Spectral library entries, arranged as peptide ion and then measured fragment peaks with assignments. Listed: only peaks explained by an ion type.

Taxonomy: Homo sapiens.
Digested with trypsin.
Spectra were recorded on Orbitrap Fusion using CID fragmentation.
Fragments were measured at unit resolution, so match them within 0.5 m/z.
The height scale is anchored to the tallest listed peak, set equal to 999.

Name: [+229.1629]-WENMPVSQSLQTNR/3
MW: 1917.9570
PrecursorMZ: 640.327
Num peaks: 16
289.2 69 y2
390.2 234 y3
395.7 68 b4++
467.3 170 y8++
500.3 83 y4-H2O
518.3 326 y4
537.4 167 b7++
565.5 475 y10++
601.4 90 b8++
631.5 481 y5
659.3 115 b3
692.5 497 b10-H2O++
718.3 312 y6
719.5 83 y6 13C
772.4 107 b4-H2O
790.5 999 b4
Probability correct: 99%

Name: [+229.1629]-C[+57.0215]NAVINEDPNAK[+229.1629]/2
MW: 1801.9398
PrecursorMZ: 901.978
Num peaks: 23
376.4 41 y1
390.3 24 b1
447.5 53 y2
561.3 22 y3
575.3 116 b3
646.4 32 a4
658.4 999 y4
659.4 125 y4 13C
674.3 172 b4
675.3 23 b4 13C
773.4 68 y5
787.5 201 b5
893.2 124 prec-H2O++
1016.3 97 y7
1017.2 25 y7 13C
1030.3 93 b7
1129.3 122 y8
1130.1 25 y8 13C
1145.3 789 b8
1146.2 217 b8 13C
1299.7 25 y10
1413.7 24 y11
1427.6 30 b11
Probability correct: 99%

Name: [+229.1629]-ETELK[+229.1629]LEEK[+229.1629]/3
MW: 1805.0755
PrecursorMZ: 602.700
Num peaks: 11
376.3 550 y1
505.3 438 y2
506.3 96 y2 13C
530.6 657 b5++
596.9 315 prec-H2O+++
634.4 252 y3
651.8 841 b7++
702.3 218 b4
716.1 529 b8++
724.9 999 y8++
747.4 338 y4
Probability correct: 99%

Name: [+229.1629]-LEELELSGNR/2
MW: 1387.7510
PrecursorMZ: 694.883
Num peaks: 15
343.3 134 b1
433.2 70 y4
472.4 176 b2
546.3 383 y5
573.3 86 a3
601.4 299 b3
675.4 129 y6
686.2 999 prec-H2O++
714.4 202 b4
788.3 218 y7
843.3 522 b5
917.3 196 y8
918.3 89 y8 13C
956.5 250 b6
1046.3 298 y9
Probability correct: 99%